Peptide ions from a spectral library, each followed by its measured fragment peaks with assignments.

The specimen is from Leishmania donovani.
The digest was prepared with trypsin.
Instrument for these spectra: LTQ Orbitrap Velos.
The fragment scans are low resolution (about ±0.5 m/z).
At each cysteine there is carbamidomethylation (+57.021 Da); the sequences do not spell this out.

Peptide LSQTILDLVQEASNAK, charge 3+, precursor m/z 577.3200
(201.05 7); (218.16 19) = y2+; (328.23 7)
(329.24 7) = b3+; (332.22 17) = y3+; (374.22 7) = y7++
(419.20 35) = y4+; (423.56 6); (432.23 5)
(441.24 9); (453.27 7); (456.35 8)
(457.24 7); (490.25 54) = y5+; (492.61 6)
(494.44 5); (507.39 6); (515.28 9) = a5+
(525.34 28) = b5-H2O+; (530.35 5); (533.34 6)
(538.70 7); (541.34 13); (543.35 36) = b5+
(585.42 13) = y11-H2O++; (611.31 13); (619.28 56) = y6+
(638.41 15) = b6-H2O+; (656.41 42) = b6+ or b12++; (698.37 14)
(730.43 20) = y7-NH3+; (747.36 100) = y7+; (753.46 9) = b7-H2O+
(758.37 21); (771.49 25) = b7+; (779.85 7)
(866.52 12) = b8-H2O+; (884.56 42) = b8+; (983.64 14) = b9+
(1073.42 6)
Confidence: 99%

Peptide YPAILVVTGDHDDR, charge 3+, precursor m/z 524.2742
(175.06 43) = y1+; (199.13 41); (214.11 32)
(233.18 39) = a2+; (242.08 32); (261.16 64) = b2+
(263.09 33); (271.71 30); (274.21 36)
(276.16 32); (282.12 39); (290.12 51) = y2+
(376.22 30); (395.29 40); (397.25 30)
(403.16 46); (408.20 80) = y7++; (447.96 53)
(449.81 87); (460.48 34); (470.20 47) = y13+++
(479.27 38); (488.47 50); (541.32 51)
(608.11 30); (619.45 35); (637.32 47)
(704.67 44) = y13++; (714.28 37) = y6+; (786.60 62)
(787.42 29); (815.38 49) = y7+; (819.53 72)
(834.35 48); (836.45 42); (872.57 31)
(876.62 30); (890.02 60); (914.46 100) = y8+ or b9+
(944.45 39)
Confidence: 90%

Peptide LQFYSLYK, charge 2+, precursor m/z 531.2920
(208.11 4); (225.04 9) = b2-NH3+; (242.10 27) = b2+
(310.24 3) = y2+; (354.23 1); (389.29 5) = b3+
(418.32 3); (423.27 2) = y3+; (486.33 1)
(490.30 1); (594.50 1); (602.65 1)
(673.34 12) = y5+; (688.40 2); (710.98 2)
(717.48 1); (734.39 1) = b6-H2O+; (752.46 2) = b6+
(800.51 1); (818.47 1); (820.39 100) = y6+
(915.53 2) = b7+; (931.45 7) = y7-NH3+; (948.52 4) = y7+
Confidence: 99%

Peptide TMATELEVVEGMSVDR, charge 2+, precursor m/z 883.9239
(290.09 6) = y2+; (389.20 12) = y3+; (476.11 26) = y4+
(516.20 6) = b5-H2O+; (607.27 18) = y5+; (611.27 6)
(629.10 18) = b6-H2O+; (646.20 14) = y6-H2O+; (653.32 5)
(664.21 100) = y6+; (671.37 5); (726.30 7)
(747.32 4); (758.27 30) = b7-H2O+; (776.33 14) = b7+
(793.27 61) = y7+; (794.29 9) = y7+ M+1; (839.34 13)
(856.45 5); (857.33 12) = b8-H2O+; (859.19 5)
(892.37 56) = y8+; (903.32 4); (946.51 4) = a9+
(956.38 24) = b9-H2O+; (974.39 23) = b9+; (991.47 44) = y9+
(1085.43 14) = b10-H2O+; (1103.48 29) = b10+; (1120.44 41) = y10+
(1141.53 5); (1160.56 9) = b11+; (1233.45 21) = y11+
(1273.55 4) = b12-H2O+; (1291.61 31) = b12+; (1360.60 5) = b13-H2O+
(1362.74 9) = y12+; (1459.71 4) = b14-H2O+; (1464.89 4)
(1534.89 5) = y14+
Confidence: 99%